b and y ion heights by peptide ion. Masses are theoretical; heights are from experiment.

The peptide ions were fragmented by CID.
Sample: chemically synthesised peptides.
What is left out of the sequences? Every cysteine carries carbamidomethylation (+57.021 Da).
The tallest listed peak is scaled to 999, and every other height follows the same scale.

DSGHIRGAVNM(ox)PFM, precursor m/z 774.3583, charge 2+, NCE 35
297.127	70	y2
394.180	529	y3
397.147	100	b4
397.699	20	b8(2+)
447.233	20	b9(2+)
504.254	80	b10(2+)
510.231	120	b5
541.215	120	y4
576.289	10	y10(2+)
577.772	410	b11(2+)
626.299	130	b12(2+)
644.818	120	y11(2+)
655.258	220	y5
666.332	200	b6
673.329	100	y12(2+)
699.833	789	b13(2+)
716.845	230	y13(2+)
723.353	50	b7
754.326	90	y6
794.390	220	b8
825.363	30	y7
882.385	100	y8
893.459	539	b9
1007.502	300	b10
1038.486	220	y9
1151.570	110	y10
1154.537	999	b11

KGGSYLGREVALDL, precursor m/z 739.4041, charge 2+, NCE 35
247.129	10	y2
474.749	20	b9(2+)
493.241	20	b5
524.283	80	b10(2+)
559.801	180	b11(2+)
606.325	50	b6
616.343	400	b12(2+)
618.335	30	y11(2+)
659.361	20	y6
663.346	20	b7
673.857	999	b13(2+)
675.357	30	y13(2+)
815.462	20	y7
819.447	20	b8
872.484	90	y8
948.490	30	b9
985.568	50	y9
1047.558	60	b10
1118.595	40	b11
1148.631	20	y10
1231.679	30	b12
1292.684	20	y12
1349.706	110	y13

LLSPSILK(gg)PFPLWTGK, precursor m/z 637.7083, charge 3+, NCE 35
227.175	120	b2
314.207	90	b3
351.203	60	y6(2+)
411.260	20	b4
473.263	350	y8(2+)
483.803	120	b8(2+)
491.261	30	y4
498.292	50	b5
594.332	220	y9(2+)
604.345	30	y5
605.863	50	b10(2+)
611.376	150	b6
650.874	40	y10(2+)
654.390	10	b11(2+)
701.398	250	y6
707.416	50	y11(2+)
724.460	50	b7
750.932	40	y12(2+)
799.459	549	y13(2+)
842.975	999	y14(2+)
848.466	30	y7
854.495	20	b14(2+)
883.006	30	b15(2+)
899.517	80	y15(2+)
945.519	390	y8
966.598	80	b8

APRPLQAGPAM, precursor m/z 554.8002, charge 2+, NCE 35
169.097	20	b2
221.095	10	y2
318.148	170	y3
325.198	100	b3
367.719	30	b7(2+)
375.170	140	y4
396.230	30	b8(2+)
422.251	30	b4
444.756	220	b9(2+)
446.207	120	y5
470.755	20	y9(2+)
480.275	999	b10(2+)
519.282	50	y10(2+)
535.335	70	b5
574.265	30	y6
663.394	240	b6
687.349	70	y7
734.431	200	b7
784.402	150	y8
791.452	260	b8
940.503	20	y9
959.542	60	b10

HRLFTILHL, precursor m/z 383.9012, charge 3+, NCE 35
132.102	136	y1
147.587	23	b2(2+)
204.129	23	b3(2+)
269.161	148	y2
277.664	114	b4(2+)
294.167	45	b2
298.692	34	y5(2+)
328.187	125	b5(2+)
372.226	91	y6(2+)
407.251	23	b3
428.768	23	y7(2+)
441.271	931	b7(2+)
495.329	363	y4
506.819	102	y8(2+)
509.801	999	b8(2+)
554.320	45	b4
596.377	91	y5
655.367	45	b5
768.452	170	b6
881.536	204	b7

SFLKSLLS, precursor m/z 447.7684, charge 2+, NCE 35
219.134	130	y2
235.108	480	b2
274.176	10	y5(2+)
330.718	20	y6(2+)
332.218	30	y3
338.705	50	b6(2+)
348.192	150	b3
395.247	480	b7(2+)
404.252	120	y7(2+)
419.250	789	y4
476.287	30	b4
547.345	200	y5
563.319	20	b5
660.429	999	y6
676.403	150	b6
789.487	759	b7

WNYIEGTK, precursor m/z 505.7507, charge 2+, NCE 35
147.113	30	y1
248.160	40	y2
301.130	290	b2
305.182	330	y3
434.225	210	y4
464.193	130	b3
547.309	410	y5
577.277	30	b4
706.320	40	b5
710.372	999	y6
824.415	210	y7
864.389	60	b7

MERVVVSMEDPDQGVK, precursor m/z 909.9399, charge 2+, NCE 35
261.090	10	b2
417.191	20	b3
431.261	120	y4
615.328	40	b5
643.341	719	y6
714.397	90	b6
758.368	60	y7
779.898	80	y14(2+)
787.353	40	b14(2+)
801.429	30	b7
836.887	10	b15(2+)
887.411	10	y8
932.469	10	b8
1018.451	20	y9
1061.512	90	b9
1105.483	50	y10
1176.539	999	b10
1204.551	30	y11
1388.618	190	b12
1402.688	20	y13
1516.677	20	b13
1672.767	20	b15

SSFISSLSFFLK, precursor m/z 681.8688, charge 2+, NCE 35
260.197	30	y2
322.140	150	b3
407.265	210	y3
435.224	250	b4
522.256	110	b5
554.334	310	y4
594.837	320	y10(2+)
609.288	60	b6
638.353	50	y11(2+)
641.366	450	y5
722.372	100	b7
754.450	170	y6
809.404	140	b8
841.482	310	y7
928.514	999	y8
956.472	30	b9
1041.598	260	y9
1103.541	50	b10
1188.666	70	y10
1216.625	120	b11

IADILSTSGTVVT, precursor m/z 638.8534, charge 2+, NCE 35
219.134	154	y2
300.155	115	b3
318.202	38	y3
413.239	307	b4
419.250	38	y4
476.271	115	y5
526.324	999	b5
563.304	538	y6
613.356	423	b6
664.351	346	y7
714.403	231	b7
751.383	999	y8
801.435	154	b8
858.457	77	b9
864.467	231	y9
959.504	154	b10
977.551	38	y10
1058.573	692	b11
1157.641	384	b12

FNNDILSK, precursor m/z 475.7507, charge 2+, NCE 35
147.113	50	y1
234.145	390	y2
262.119	390	b2
347.229	310	y3
376.162	50	b3
460.313	190	y4
491.188	80	b4
575.340	210	y5
604.273	70	b5
689.383	999	y6
717.357	80	b6
803.426	290	y7
804.389	130	b7